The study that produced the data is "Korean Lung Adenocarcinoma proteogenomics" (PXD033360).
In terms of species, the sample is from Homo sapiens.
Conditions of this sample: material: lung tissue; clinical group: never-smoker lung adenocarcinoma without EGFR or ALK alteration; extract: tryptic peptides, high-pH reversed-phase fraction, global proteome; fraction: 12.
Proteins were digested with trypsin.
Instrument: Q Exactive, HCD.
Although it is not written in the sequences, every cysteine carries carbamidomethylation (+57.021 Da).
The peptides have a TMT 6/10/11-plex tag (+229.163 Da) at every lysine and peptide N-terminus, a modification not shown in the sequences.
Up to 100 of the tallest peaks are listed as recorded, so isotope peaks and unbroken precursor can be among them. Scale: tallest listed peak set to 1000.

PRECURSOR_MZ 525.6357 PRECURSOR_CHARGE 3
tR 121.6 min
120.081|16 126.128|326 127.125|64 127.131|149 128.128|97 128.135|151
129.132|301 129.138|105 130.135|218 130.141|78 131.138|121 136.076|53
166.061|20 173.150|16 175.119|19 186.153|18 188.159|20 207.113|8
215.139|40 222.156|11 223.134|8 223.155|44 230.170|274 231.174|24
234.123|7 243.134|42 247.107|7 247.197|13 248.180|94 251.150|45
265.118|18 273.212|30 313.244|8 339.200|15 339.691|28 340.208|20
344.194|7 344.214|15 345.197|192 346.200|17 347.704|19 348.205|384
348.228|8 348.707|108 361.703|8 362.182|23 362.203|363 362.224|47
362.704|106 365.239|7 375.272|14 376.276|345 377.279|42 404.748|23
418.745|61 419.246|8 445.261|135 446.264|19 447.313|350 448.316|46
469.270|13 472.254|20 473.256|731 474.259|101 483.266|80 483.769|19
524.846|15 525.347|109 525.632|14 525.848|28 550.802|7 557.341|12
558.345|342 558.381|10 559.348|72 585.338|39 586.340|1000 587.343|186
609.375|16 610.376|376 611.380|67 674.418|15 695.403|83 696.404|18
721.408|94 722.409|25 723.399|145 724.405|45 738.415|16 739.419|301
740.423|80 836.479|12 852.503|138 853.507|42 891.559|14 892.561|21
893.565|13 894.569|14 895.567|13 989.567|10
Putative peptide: DQLHLEYAK
Confidence in the match: confident
Alternative assignments: nothing close
Modified residues: only the fixed ones
Chemical formula: C66[13C]8H117N15[15N]2O20
Calculated mass: 1573.8870 Da
Precursor error: -1.1 ppm
Intensity explained: 85%
Backbone bonds with an ion: 8 of 8
From protein: Alpha-actinin-4 (ACTN4, O43707)
Protein positions: 527-535
Protein's organism: Homo sapiens
Order not shown by the fragments: none
Interpreted peaks:
376.276 y1
447.313 y2
610.376 y3
739.419 y4
852.503 y5
989.567 y6
345.197 b1
473.256 b2
586.340 b3
723.399 b4
362.203 b4 2+
836.479 b5
418.745 b5 2+
483.266 b6 2+
721.408 y4-H2O
361.703 y4-NH3 2+
445.261 a2
558.345 a3
695.403 a4
525.632 precursor 3+
215.139 int LE-CO
223.155 int LH-CO
243.134 int LE
251.150 int LH
136.076 Imm-Y
230.170 cleaved tag
126.128 reporter
127.125 reporter
127.131 reporter
128.128 reporter
128.135 reporter
129.132 reporter
129.138 reporter
130.135 reporter
130.141 reporter
131.138 reporter
231.174 cleaved tag isotope
346.200 b1 isotope
362.704 b4 2+ isotope
377.279 y1 isotope
419.246 b5 2+ isotope
446.264 a2 isotope
448.316 y2 isotope
474.259 b2 isotope
483.769 b6 2+ isotope
559.348 a3 isotope
587.343 b3 isotope
611.380 y3 isotope
696.404 a4 isotope
722.409 y4-H2O isotope
724.405 b4 isotope
740.423 y4 isotope
853.507 y5 isotope